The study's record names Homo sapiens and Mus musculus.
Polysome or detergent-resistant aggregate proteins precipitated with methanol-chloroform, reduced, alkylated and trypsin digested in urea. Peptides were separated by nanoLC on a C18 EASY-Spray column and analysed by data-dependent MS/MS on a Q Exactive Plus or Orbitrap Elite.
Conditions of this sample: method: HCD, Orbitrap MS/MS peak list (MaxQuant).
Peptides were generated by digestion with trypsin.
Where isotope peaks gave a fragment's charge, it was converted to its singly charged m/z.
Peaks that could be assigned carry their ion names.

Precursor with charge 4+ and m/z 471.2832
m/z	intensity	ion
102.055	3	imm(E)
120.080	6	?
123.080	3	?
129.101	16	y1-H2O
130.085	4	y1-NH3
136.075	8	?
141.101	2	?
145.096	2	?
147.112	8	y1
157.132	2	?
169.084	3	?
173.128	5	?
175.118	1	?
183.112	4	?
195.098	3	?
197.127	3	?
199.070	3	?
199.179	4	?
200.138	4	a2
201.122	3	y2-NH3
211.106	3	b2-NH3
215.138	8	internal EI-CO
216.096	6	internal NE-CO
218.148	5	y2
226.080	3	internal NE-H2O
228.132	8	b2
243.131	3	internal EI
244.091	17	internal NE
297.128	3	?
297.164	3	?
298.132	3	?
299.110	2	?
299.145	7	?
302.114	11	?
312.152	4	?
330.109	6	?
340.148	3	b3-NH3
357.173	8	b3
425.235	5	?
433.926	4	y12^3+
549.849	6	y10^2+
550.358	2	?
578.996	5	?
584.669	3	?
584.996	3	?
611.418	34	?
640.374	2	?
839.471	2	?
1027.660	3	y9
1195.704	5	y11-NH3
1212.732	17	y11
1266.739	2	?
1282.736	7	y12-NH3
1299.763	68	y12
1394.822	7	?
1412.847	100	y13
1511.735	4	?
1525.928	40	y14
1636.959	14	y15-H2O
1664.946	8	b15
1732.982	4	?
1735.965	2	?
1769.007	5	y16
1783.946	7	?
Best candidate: INEILSNALKRGEIIAK
Confidence in the match: confident, 99%
Modified residues: none
Elemental formula: C83H148N24O25
Precursor error: -0.6 ppm
Share of listed intensity explained: 69%
Backbone bonds with an ion: 10 of 16
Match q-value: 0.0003
Measured neutral mass: 1881.104 Da
Stretches of unproven order: L9-I15